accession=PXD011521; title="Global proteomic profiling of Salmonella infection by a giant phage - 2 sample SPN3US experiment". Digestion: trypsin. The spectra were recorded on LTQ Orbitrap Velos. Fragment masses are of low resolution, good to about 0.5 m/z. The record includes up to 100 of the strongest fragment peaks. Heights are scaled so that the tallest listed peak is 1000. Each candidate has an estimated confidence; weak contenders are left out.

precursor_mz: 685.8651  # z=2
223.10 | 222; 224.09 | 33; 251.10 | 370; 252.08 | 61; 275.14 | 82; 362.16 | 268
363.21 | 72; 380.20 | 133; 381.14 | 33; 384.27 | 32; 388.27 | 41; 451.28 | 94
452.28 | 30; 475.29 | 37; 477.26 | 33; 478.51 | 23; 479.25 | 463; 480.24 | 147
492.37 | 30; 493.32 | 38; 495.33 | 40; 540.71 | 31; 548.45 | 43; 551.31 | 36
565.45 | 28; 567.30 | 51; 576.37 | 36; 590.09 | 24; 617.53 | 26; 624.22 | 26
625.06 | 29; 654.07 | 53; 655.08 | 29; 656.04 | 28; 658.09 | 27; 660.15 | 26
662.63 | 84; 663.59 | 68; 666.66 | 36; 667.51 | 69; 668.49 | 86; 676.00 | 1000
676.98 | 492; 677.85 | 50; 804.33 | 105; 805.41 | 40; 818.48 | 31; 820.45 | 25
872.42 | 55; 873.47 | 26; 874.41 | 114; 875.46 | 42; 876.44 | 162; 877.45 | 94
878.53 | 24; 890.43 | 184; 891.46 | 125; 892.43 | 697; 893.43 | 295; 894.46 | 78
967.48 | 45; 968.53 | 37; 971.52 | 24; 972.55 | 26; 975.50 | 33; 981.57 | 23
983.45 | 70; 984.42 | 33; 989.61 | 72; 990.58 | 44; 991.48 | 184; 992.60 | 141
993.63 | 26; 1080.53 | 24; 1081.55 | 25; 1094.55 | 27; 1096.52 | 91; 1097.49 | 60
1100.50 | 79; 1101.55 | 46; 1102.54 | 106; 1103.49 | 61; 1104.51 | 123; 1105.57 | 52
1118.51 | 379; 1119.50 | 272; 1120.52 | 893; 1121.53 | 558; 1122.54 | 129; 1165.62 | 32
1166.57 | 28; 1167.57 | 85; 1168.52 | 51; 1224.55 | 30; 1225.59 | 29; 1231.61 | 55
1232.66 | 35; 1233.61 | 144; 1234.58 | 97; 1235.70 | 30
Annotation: no ion series assigned
Ranked matches: not identified